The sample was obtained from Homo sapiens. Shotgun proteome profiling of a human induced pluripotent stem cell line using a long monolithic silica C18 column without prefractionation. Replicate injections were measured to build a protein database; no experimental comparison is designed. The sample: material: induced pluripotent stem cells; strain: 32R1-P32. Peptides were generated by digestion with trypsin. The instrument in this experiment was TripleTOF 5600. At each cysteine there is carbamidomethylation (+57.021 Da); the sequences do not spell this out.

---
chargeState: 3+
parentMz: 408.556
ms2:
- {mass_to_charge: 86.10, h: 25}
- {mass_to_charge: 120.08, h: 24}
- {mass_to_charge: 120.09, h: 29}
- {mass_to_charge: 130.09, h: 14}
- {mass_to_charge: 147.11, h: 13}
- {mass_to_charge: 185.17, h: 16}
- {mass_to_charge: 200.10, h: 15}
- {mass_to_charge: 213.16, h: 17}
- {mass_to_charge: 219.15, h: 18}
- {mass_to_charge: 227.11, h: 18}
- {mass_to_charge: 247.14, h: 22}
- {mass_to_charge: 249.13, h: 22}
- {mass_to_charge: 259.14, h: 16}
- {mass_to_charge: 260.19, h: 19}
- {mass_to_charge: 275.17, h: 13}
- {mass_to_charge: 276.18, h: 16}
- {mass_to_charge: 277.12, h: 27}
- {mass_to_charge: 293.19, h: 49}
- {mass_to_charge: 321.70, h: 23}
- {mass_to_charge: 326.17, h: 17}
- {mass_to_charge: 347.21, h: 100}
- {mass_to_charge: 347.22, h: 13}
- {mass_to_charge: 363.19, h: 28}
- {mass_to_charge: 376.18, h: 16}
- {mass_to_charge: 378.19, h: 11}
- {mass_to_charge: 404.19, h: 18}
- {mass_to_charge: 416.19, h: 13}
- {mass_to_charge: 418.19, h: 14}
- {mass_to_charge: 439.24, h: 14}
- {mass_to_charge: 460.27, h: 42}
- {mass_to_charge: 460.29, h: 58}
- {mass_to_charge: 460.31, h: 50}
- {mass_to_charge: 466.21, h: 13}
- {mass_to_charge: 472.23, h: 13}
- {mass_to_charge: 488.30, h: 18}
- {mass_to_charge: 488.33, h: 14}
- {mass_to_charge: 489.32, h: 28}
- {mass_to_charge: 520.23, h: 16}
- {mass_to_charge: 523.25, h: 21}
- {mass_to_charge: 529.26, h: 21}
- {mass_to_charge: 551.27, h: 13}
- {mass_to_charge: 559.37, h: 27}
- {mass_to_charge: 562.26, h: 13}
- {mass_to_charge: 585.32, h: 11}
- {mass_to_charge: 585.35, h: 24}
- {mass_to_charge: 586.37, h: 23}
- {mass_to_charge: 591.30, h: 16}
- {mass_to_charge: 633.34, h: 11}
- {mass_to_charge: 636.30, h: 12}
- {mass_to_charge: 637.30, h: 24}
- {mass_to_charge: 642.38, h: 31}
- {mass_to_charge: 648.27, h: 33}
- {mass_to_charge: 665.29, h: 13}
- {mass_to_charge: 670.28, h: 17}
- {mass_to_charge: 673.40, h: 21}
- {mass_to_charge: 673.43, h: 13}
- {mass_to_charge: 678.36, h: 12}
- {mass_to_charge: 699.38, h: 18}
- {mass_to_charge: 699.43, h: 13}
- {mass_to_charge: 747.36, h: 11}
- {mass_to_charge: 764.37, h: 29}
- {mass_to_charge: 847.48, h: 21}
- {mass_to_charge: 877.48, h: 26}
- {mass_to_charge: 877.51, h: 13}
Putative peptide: GAAFGFNVIATR
P(correct): 0.99
Next best: none close
Mods: none; Elemental formula: C56H86N16O15; Theoretical neutral mass: 1222.6459 Da; Intensity explained: 29%; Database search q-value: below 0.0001
Ions assigned: 347.21 -> y3; 460.29 -> y4; 559.37 -> y5; 673.40 -> y6; 877.48 -> y8; 439.24 -> y8++; 404.19 -> b5; 551.27 -> b6; 764.37 -> b8; 259.14 -> y2-NH3; 648.27 -> b7-NH3; 747.36 -> b8-NH3; 466.21 -> int FGFN; 86.10 -> immonium L/I